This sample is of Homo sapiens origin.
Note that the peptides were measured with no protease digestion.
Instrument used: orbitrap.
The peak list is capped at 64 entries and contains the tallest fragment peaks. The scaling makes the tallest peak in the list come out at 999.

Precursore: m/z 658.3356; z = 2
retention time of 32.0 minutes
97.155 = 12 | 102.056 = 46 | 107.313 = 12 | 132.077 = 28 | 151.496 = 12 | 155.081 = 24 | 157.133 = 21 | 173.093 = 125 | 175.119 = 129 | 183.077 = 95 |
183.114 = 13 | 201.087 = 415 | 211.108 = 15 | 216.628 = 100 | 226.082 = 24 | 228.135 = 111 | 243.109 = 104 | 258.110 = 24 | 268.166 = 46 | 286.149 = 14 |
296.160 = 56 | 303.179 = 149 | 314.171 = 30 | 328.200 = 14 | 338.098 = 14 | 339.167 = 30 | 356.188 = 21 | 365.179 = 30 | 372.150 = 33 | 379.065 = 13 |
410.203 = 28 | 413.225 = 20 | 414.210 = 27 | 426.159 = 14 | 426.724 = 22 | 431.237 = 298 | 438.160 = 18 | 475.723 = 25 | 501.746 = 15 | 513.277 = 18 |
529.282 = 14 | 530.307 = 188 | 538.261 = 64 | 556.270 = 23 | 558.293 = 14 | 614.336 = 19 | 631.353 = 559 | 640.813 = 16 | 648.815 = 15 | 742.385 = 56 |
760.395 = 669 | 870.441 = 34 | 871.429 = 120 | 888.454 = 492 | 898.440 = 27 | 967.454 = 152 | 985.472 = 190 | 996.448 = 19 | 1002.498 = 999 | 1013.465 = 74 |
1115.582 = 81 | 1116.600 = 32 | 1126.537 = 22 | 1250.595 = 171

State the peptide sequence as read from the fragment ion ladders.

At charge 2+, a precursor m/z of 658.3356 gives a neutral mass of 1314.657 Da.

Starting from water plus a proton (19.018), the y series reads from the C-terminus:
y1 175.119: +156.101 = R
y2 303.179: +128.060 = Q
y3 431.237: +128.058 = Q
y4 530.307: +99.070 = V
y5 631.353: +101.046 = T
y6 760.395: +129.042 = E
y7 888.454: +128.059 = Q
y8 1002.498: +114.044 = N
y9 1115.582: +113.084 = L/I
The last y ion falls 200.08 short of MH+, which corresponds to a gap that fits A + E, or C + P (order open)

b series read N-terminus first; origin at a proton (1.007):
b2 201.087: +200.080 = a gap that fits A + E, or C + P (order open)
b3 314.171: +113.084 = L/I
b5 556.270: +242.099 = a gap that fits N + Q (order open)

So far the sequence reads (200.080 Da)LNQETVQQR, with masses in place of the unread parts. Mass does not tell L from I, so L stands for either.

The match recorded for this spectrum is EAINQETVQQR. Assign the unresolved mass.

200.080 Da is EA, whose residues add up to 200.080.
The peptide's calculated mass is 1314.653 Da.

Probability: 99%
Peak labels:
y1 175.12
y2 303.18
y3 431.24
y4 530.31
y5 631.35
y6 760.40
y7 888.45
y8 1002.50
y9 1115.58
y9++ 558.29
b2 201.09
b3 314.17
b5 556.27
y2-NH3 286.15
y3-H2O 413.23
y3-NH3 414.21
y4-NH3 513.28
y6-H2O 742.39
y7-H2O 870.44
y7-NH3 871.43
y8-NH3 985.47
b2-H2O 183.08
b3-H2O 296.16
b4-H2O 410.20
b5-H2O 538.26
a1 102.06
a2 173.09
int IN 228.14
int NQ 243.11
int QE 258.11
int NQE 372.15